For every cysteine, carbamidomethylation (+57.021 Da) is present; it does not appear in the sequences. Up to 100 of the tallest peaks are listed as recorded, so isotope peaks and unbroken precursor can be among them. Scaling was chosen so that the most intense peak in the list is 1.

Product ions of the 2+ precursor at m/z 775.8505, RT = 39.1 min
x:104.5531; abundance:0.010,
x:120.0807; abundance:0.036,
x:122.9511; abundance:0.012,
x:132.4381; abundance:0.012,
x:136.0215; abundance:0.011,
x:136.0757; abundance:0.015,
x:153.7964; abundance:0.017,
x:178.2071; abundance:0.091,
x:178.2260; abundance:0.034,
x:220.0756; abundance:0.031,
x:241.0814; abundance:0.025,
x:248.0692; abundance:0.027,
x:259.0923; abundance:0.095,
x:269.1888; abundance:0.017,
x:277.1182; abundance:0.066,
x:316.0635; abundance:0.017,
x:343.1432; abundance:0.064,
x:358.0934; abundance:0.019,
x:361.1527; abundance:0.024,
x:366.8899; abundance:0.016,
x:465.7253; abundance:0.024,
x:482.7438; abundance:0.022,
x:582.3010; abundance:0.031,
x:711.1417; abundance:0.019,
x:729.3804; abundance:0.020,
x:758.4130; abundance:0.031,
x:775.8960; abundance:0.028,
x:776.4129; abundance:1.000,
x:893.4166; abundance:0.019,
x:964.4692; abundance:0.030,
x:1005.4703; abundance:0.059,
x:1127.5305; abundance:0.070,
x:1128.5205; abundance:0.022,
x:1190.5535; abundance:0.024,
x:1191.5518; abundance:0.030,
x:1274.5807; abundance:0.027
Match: CSLGQPHIAYFEE
Reliability: confident
Other contenders: none in contention
Modifications: only the fixed ones
Calculated mass: 1549.6871 Da
Neutral mass: 1549.686 Da
Annotated peaks:
120.08,immonium F
136.08,immonium Y
220.08,a2
248.07,b2
259.09,y2-H2O
277.12,internal FE
343.14,b3-H2O
361.15,b3
482.74,b9²⁺
582.30,internal PHIAY
893.42,b8
964.47,b9
1005.47,y8
1127.53,b10
1190.55,y10
1191.55,y10 isotope
1274.58,b11

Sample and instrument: Instrument and fragmentation method: Orbitrap Fusion ETD, HCD. Sample: chemically synthesised peptides.